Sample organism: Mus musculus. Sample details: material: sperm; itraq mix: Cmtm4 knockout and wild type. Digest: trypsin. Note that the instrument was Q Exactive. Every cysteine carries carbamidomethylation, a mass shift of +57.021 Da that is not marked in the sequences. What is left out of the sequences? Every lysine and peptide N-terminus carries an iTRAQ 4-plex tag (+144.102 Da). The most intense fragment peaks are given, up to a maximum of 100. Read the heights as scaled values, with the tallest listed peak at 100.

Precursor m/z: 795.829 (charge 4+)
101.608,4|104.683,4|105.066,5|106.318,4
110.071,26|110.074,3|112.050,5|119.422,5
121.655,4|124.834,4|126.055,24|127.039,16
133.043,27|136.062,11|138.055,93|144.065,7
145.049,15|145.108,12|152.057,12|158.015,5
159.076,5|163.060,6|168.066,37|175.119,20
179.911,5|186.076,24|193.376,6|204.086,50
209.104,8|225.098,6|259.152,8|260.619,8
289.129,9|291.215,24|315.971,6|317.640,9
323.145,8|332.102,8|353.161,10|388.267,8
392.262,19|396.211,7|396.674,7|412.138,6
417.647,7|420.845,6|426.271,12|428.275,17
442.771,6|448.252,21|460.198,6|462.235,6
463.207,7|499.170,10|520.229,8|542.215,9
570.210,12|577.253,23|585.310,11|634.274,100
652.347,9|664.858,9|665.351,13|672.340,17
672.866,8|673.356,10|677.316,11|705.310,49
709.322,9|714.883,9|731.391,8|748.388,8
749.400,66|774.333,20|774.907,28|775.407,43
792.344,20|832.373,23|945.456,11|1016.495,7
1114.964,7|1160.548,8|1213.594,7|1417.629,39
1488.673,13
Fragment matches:
175.119 → y1 +R
448.252 → y4 +SVS
585.310 → y5 +H
672.340 → y6 +S
832.373 → y7 +C
945.456 → y8 +L
1016.495 → y9 +A
1160.548 → y11 +GS
1417.629 → y13 +PC
709.322 → y13++
1488.673 → y14 +A
1114.964 → y23++
463.207 → b3 +ASC
520.229 → b4 +G
577.253 → b5 +G
634.274 → b6 +G
705.310 → b7 +A
792.344 → b8 +S
774.333 → b8-H2O
677.316 → a7
323.145 → int GGHA
332.102 → int CGGG
412.138 → int CGGH
110.071 → imm H
133.043 → imm C(cam)
145.108 → whole tag
Peptide: ASCGGGASCGGGASCGGHAPCGSALCSHSVSR - 0.99
PTMs: only the fixed ones
Protein match: Tektin-5 (Tekt5, G5E8A8)
Residues: 517-548
Taxon: Mus musculus
Neutral mass: 3179.287 Da
Residues whose order the peaks leave open: A1-C3, G10-H18, P20-C21, G22-S23, S29-S31